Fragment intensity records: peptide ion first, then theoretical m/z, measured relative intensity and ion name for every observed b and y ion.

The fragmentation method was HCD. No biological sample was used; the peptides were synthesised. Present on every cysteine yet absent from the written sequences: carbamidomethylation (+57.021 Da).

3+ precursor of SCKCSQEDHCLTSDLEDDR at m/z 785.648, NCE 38
```
175.119(59.03) (y1)
248.070(42.58) (b2)
290.146(100.00) (y2)
324.153(1.25) (y5^2)
376.165(4.85) (b3)
405.173(16.80) (y3)
534.215(10.47) (y4)
536.196(15.30) (b4)
566.711(14.10) (b9^2)
623.228(2.43) (b5)
646.726(4.37) (b10^2)
647.299(59.77) (y5)
680.794(9.45) (y11^2)
738.307(2.53) (y12^2)
762.326(15.81) (y6)
802.828(1.61) (y13^2)
849.358(43.14) (y7)
854.822(2.20) (b14^2)
880.329(2.21) (b7)
910.374(13.56) (y15^2)
911.364(4.32) (b15^2)
950.406(67.33) (y8)
990.389(21.44) (y16^2)
995.356(10.74) (b8)
1054.436(6.78) (y17^2)
1063.490(42.53) (y9)
1132.415(6.39) (b9)
1223.521(35.99) (y10)
1360.580(8.92) (y11)
1475.607(2.11) (y12)
```

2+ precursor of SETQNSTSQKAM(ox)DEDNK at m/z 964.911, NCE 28
```
217.082(33.20) (b2)
261.156(92.09) (y2)
376.183(24.23) (y3)
505.225(24.63) (y4)
560.231(17.99) (b5)
620.252(26.93) (y5)
742.320(28.93) (y13^2)
806.349(22.75) (y14^2)
838.325(28.12) (y7)
856.873(100.00) (y15^2)
966.420(16.00) (y8)
1162.533(18.12) (b11)
1181.510(25.32) (y10)
1282.558(36.23) (y11)
1369.590(27.95) (y12)
1424.596(25.15) (b13)
1483.633(26.86) (y13)
1668.665(20.48) (b15)
```

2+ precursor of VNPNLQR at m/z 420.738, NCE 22
```
175.119(1.98) (y1)
214.119(38.79) (b2)
303.178(2.18) (y2)
314.182(69.78) (y5^2)
371.204(8.21) (y6^2)
416.262(1.99) (y3)
530.305(2.79) (y4)
627.357(100.00) (y5)
741.400(3.88) (y6)
```

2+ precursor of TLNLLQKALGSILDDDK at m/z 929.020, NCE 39
```
147.113(23.51) (y1)
215.139(50.39) (b2)
262.140(50.05) (y2)
329.182(100.00) (b3)
377.167(26.90) (y3)
442.266(38.57) (b4)
492.194(36.72) (y4)
555.350(10.33) (b5)
605.278(35.94) (y5)
683.409(4.98) (b6)
683.427(4.98) (b13^2)
718.362(10.28) (y6)
805.394(10.80) (y7)
811.504(4.65) (b7)
862.415(32.18) (y8)
882.541(9.05) (b8)
975.499(19.19) (y9)
1046.536(27.08) (y10)
1174.631(17.74) (y11)
1302.690(5.32) (y12)
1415.774(6.39) (y13)
```

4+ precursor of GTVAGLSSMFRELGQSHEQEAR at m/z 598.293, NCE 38
```
159.076(11.20) (b2)
175.119(36.91) (y1)
246.156(34.64) (y2)
252.132(5.90) (y4^2)
258.145(23.90) (b3)
329.182(8.14) (b4)
385.183(16.49) (y6^2)
503.257(16.91) (y4)
631.295(18.54) (y16^3)
632.300(30.59) (y5)
687.997(9.07) (y18^3)
711.676(6.99) (y19^3)
769.359(14.84) (y6)
793.887(9.46) (y13^2)
856.391(15.75) (y7)
859.407(16.94) (y14^2)
902.923(35.55) (y15^2)
946.439(100.00) (y16^2)
1002.981(11.02) (y17^2)
1031.492(22.78) (y18^2)
1041.471(14.84) (y9)
1067.011(8.25) (y19^2)
```

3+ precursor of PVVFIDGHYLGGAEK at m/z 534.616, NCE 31
```
147.113(20.80) (y1)
197.128(83.79) (b2)
276.155(5.93) (y2)
296.197(22.31) (b3)
347.193(1.30) (y3)
404.214(4.23) (y4)
433.232(13.06) (b8^2)
437.725(8.33) (y8^2)
443.265(7.99) (b4)
461.235(24.08) (y5)
466.235(25.27) (y9^2)
514.764(4.53) (b9^2)
523.749(20.91) (y10^2)
574.320(27.91) (y6)
580.291(37.74) (y11^2)
628.327(2.88) (b12^2)
653.825(74.27) (y12^2)
663.846(1.79) (b13^2)
671.376(4.60) (b6)
703.359(100.00) (y13^2)
728.398(2.53) (b7)
737.383(33.42) (y7)
752.893(24.38) (y14^2)
865.457(3.36) (b8)
874.442(7.62) (y8)
931.463(14.70) (y9)
1046.490(25.71) (y10)
1159.574(12.01) (y11)
1306.643(4.25) (y12)
```

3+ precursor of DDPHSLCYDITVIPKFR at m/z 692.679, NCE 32
```
175.119(9.97) (y1)
231.061(3.48) (b2)
233.090(0.62) (b4^2)
274.171(11.96) (y4^2)
322.187(2.79) (y2)
328.114(0.82) (b3)
330.713(5.10) (y5^2)
380.247(1.37) (y6^2)
413.163(1.74) (b7^2)
430.771(5.24) (y7^2)
450.282(4.11) (y3)
465.173(4.45) (b4)
487.313(3.70) (y8^2)
494.695(2.40) (b8^2)
547.335(100.00) (y4)
552.205(15.64) (b5)
552.209(15.64) (b9^2)
608.751(1.48) (b10^2)
659.274(5.45) (b11^2)
660.419(36.69) (y5)
665.289(4.39) (b6)
706.374(2.57) (y11^2)
759.488(29.08) (y6)
762.916(1.40) (y12^2)
806.432(3.29) (y13^2)
825.320(8.70) (b7)
860.535(38.18) (y7)
874.961(3.17) (y14^2)
923.488(0.86) (y15^2)
973.619(6.68) (y8)
988.383(4.41) (b8)
1103.410(16.50) (b9)
1216.494(2.96) (b10)
1251.710(1.95) (y10)
1317.542(2.87) (b11)
1416.610(1.13) (b12)
```

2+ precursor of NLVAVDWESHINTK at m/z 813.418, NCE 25
```
147.113(5.19) (y1)
228.134(59.52) (b2)
248.160(7.92) (y2)
327.203(72.17) (b3)
362.203(19.81) (y3)
398.240(50.88) (b4)
475.287(8.23) (y4)
497.308(15.06) (b5)
507.754(1.70) (y8^2)
565.267(2.54) (y9^2)
612.335(16.37) (b6)
612.346(16.37) (y5)
614.801(5.99) (y10^2)
650.320(28.39) (y11^2)
699.378(16.60) (y6)
699.854(70.56) (y12^2)
740.365(2.48) (b13^2)
756.396(7.54) (y13^2)
828.421(16.89) (y7)
927.457(5.60) (b8)
1014.489(34.69) (b9)
1014.500(34.69) (y8)
1129.527(78.03) (y9)
1151.548(5.22) (b10)
1228.596(43.99) (y10)
1264.632(11.19) (b11)
1299.633(100.00) (y11)
1378.675(6.32) (b12)
1398.701(32.69) (y12)
```

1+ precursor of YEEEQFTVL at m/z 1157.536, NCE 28
```
293.113(76.17) (b2)
422.156(91.06) (b3)
551.198(84.57) (b4)
679.257(100.00) (b5)
826.325(61.23) (b6)
927.373(46.17) (b7)
1026.442(16.17) (b8)
```

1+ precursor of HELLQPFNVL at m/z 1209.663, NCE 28
```
267.109(16.00) (b2)
380.193(15.67) (b3)
493.277(24.05) (b4)
589.334(22.42) (y5)
621.336(100.00) (b5)
717.393(10.33) (y6)
718.388(2.90) (b6)
830.477(1.45) (y7)
865.457(7.51) (b7)
943.561(2.22) (y8)
979.500(16.06) (b8)
1078.568(35.13) (b9)
```

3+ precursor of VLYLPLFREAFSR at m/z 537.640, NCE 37
```
175.119(9.08) (y1)
213.160(18.44) (b2)
262.151(1.52) (y2)
376.223(3.03) (b3)
383.204(0.82) (y6^2)
409.219(1.37) (y3)
456.738(2.51) (y7^2)
480.257(5.65) (y4)
489.307(0.17) (b4)
513.280(3.14) (y8^2)
561.806(57.37) (y9^2)
609.299(4.34) (y5)
618.348(24.43) (y10^2)
699.880(100.00) (y11^2)
756.422(21.78) (y12^2)
765.400(0.45) (y6)
912.469(0.54) (y7)
1025.553(0.33) (y8)
1122.605(2.47) (y9)
```

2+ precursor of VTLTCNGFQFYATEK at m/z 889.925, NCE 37
```
147.113(87.99) (y1)
201.123(65.48) (b2)
276.155(18.27) (y2)
377.203(58.98) (y3)
448.240(75.44) (y4)
611.304(100.00) (y5)
758.372(74.76) (y6)
886.430(21.61) (y7)
1090.520(47.02) (y9)
1204.563(24.27) (y10)
1364.594(19.59) (y11)
```